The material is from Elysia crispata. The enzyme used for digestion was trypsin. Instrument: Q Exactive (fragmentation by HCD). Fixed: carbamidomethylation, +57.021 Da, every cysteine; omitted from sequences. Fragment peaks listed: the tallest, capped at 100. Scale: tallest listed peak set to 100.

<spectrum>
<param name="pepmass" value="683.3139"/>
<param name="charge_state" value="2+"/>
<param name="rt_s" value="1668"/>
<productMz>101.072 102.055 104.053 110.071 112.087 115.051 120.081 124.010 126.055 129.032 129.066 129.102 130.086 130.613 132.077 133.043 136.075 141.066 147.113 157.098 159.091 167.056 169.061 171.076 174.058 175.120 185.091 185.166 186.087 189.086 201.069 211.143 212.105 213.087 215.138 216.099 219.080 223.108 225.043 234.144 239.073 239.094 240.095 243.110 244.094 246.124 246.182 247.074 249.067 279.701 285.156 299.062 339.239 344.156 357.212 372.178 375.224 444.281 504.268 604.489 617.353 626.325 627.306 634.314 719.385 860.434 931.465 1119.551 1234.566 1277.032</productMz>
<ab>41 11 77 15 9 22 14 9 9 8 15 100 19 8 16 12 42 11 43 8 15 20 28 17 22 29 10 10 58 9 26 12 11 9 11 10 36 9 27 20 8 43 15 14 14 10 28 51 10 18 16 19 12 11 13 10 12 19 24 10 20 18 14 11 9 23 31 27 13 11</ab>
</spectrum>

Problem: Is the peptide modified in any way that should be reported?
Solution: No, none.

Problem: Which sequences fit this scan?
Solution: MDSTANEIEEVK
Reliability: 99%

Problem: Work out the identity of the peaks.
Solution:
129.102 y1-H2O
104.053 M immonium
247.074 b2
147.113 y1
219.080 a2
931.465 y8
246.182 y2
1119.551 y10
504.268 y4
860.434 y7
617.353 y5
130.086 y1-NH3
1234.566 y11
357.212 y3-H2O
375.224 y3
102.055 E immonium
372.178 internal EIE

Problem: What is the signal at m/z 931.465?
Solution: The annotation at m/z 931.465 is y8, which stands for the last 8 residues (ANEIEEVK), charge 1+.

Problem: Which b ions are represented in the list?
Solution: b2.

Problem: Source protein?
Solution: Protein disulfide-isomerase (RRG08_033100, A0AAE1BBT3), residues 421 to 432.